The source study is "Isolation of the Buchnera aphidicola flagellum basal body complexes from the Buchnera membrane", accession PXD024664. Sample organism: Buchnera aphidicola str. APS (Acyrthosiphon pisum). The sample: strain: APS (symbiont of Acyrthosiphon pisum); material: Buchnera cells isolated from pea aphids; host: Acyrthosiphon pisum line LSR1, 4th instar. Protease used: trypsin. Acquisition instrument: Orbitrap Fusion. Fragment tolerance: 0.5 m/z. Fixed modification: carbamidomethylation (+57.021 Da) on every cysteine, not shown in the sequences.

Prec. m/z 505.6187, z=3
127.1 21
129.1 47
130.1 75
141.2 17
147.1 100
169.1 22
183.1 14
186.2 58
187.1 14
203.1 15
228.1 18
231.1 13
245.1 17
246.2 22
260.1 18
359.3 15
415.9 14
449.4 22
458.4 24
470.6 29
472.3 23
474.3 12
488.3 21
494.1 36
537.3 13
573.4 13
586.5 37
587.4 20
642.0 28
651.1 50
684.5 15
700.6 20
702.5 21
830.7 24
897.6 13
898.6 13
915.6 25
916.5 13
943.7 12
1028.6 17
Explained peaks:
147.1 → y(1)
260.1 → y(2)
231.1 → b(2)
474.3 → b(4)
700.6 → b(6)
915.6 → b(8)
458.4 → b(8)++
1028.6 → b(9)
129.1 → y(1)-H2O
130.1 → y(1)-NH3
897.6 → b(8)-H2O
449.4 → b(8)-H2O++
203.1 → a(2)
916.5 → b(8) isotope
Ranked matches: {"TEDKIINTLINLQ": 0.99}
Modified residues: none | Formula: C66H115N17O23 | Matched intensity: 41% | Bonds covered: 7 of 12 | Source protein: Flagellar hook protein FlgE (flgE, P57422) | Location: 393-405 | Precursor neutral mass: 1513.834 Da | Order not fixed by the main ion series: T1-E2, D3-K4, N7-T8, I10-N11